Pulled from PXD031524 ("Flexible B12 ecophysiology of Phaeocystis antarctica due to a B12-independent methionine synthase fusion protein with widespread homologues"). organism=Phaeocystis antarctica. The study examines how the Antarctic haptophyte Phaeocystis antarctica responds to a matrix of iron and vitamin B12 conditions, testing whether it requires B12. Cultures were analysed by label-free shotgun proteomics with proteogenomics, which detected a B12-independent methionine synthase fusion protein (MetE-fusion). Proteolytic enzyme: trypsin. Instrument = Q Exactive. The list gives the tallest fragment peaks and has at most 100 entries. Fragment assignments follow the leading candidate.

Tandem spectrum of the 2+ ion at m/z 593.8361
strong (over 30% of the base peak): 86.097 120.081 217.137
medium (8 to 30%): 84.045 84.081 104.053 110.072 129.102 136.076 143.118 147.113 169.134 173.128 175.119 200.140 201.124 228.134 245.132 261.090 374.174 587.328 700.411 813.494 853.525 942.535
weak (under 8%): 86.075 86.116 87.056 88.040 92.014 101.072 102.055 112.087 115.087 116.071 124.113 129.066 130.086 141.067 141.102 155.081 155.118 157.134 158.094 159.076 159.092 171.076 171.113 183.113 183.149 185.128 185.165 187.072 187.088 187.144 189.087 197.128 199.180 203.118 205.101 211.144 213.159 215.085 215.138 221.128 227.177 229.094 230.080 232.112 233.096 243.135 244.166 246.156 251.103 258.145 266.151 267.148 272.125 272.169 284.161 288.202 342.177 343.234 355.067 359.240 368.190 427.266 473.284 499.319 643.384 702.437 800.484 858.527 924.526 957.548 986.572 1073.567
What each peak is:
175.119: y1 +R
246.156: y2 +A
359.240: y3 +I
473.284: y4 +N
587.328: y5 +N
700.411: y6 +I
813.494: y7 +L
942.535: y8 +E
1073.567: y9 +M
245.132: b2 +IM
374.174: b3 +E
158.094: y1-NH3
924.526: y8-H2O
217.137: a2
157.134: internal IA-CO
185.128: internal IA
199.180: internal LI-CO
200.140: internal IN-CO
215.138: internal EL-CO
227.177: internal LI
228.134: internal IN
229.094: internal NN
233.096: internal ME-CO
243.135: internal EL
261.090: internal ME
342.177: internal INN
84.045: imm. E-H2O
86.097: imm. L/I
87.056: imm. N
102.055: imm. E
104.053: imm. M
112.087: imm. R-NH3
Leading candidate: IMELINNIAR
Estimated probability: 0.99
Mods: none; Elemental formula: C51H91N15O15S; Calculated monoisotopic mass: 1185.6540 Da; Matched intensity: 55%; Backbone bonds with an ion: 9 of 9; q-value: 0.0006; Source protein: ATP synthase subunit beta (atpB, G9FI98); Residues: 166-175